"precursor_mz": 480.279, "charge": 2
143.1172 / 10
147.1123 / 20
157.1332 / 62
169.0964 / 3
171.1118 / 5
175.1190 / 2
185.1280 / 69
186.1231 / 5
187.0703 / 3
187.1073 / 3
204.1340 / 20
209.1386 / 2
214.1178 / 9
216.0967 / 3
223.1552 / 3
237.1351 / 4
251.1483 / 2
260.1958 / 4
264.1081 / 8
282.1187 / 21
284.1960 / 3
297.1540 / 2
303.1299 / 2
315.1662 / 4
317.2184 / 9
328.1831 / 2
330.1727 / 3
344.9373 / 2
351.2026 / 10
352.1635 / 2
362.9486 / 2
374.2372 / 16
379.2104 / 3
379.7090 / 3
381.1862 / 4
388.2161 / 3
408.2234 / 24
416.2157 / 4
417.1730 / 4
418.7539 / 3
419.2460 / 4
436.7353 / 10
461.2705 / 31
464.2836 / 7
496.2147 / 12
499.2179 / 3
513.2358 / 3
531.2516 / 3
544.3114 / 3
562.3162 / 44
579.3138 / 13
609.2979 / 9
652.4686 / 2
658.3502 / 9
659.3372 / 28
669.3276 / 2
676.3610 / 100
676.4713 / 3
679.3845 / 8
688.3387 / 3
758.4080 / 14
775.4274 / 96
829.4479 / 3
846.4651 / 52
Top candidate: LAVNTSGGLK
Match probability: 98%
Modified residues: none; Calculated mass: 958.5447 Da; Explained intensity: 74%; Cleavages seen: 9 of 9; Neutral mass: 958.543 Da
What each peak is:
y7 676.3610
y8 775.4274
b2 185.1280
a2 157.1332
y9 846.4651
y6 562.3162
y5 461.2705
y7-17 659.3372
y1 147.1123
y4 374.2372
y8-17 758.4080
internal-AV-28 143.1172
y7-18 658.3502
y3 317.2184
internal-VN 214.1178
internal-VN-28 186.1231
internal-AV 171.1118
y2 260.1958
internal-VNT 315.1662
internal-NT 216.0967
b3 284.1960
y6-18 544.3114
y8-18^2 379.2104
y8^2 388.2161
y7-17^2 330.1727
internal-NTS 303.1299
internal-VNT-18 297.1540

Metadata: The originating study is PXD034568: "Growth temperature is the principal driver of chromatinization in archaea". Protease used: trypsin. Fragmentation was carried out by HCD, with Q Exactive as the instrument.